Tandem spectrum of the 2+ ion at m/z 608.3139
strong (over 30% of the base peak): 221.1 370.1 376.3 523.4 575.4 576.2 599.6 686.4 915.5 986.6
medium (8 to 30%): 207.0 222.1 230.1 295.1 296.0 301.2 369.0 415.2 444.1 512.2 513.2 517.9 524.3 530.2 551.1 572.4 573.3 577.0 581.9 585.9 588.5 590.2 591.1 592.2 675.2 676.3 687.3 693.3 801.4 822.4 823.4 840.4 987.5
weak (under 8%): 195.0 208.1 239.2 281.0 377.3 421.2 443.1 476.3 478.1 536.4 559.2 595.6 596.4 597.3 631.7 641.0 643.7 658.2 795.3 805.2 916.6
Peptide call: TQANDYFK[TMT6plex] (very strong, 99%)
Mods: a TMT 6/10/11-plex tag on K8
Molecular formula: C52[13C]4H83N12[15N]O17
Share of listed intensity explained: 55%
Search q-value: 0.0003
From protein: Serine/threonine-protein phosphatase 5 (PPP5C, P53041)
Taxon: Homo sapiens
Residues whose order the peaks leave open: T1-Q2
Fragment annotation:
* 230.1 = b2
* 301.2 = b3
* 376.3 = y1
* 377.3 = y1 M+1
* 415.2 = b4
* 512.2 = b5-H2O
* 513.2 = b5-NH3
* 523.4 = y2
* 524.3 = y2 M+1
* 530.2 = b5
* 599.6 = precursor-H2O(2+)
* 675.2 = b6-H2O
* 676.3 = b6-NH3
* 686.4 = y3
* 687.3 = y3 M+1
* 693.3 = b6
* 801.4 = y4
* 822.4 = b7-H2O
* 823.4 = b7-NH3
* 840.4 = b7
* 915.5 = y5
* 916.6 = y5 M+1
* 986.6 = y6
* 987.5 = y6 M+1

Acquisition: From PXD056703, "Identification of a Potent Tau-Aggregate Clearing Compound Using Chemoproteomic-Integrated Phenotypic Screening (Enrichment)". The sample was prepared from Homo sapiens. Sample details: strain: SH-SY5Y; material: cell lysate; extract: streptavidin enrichment of probe-labelled proteins. Proteolytic enzyme: trypsin. The mass spectrometer used was Orbitrap Fusion Lumos, with CID as the fragmentation method. Fragment masses are of low resolution, good to about 0.5 m/z.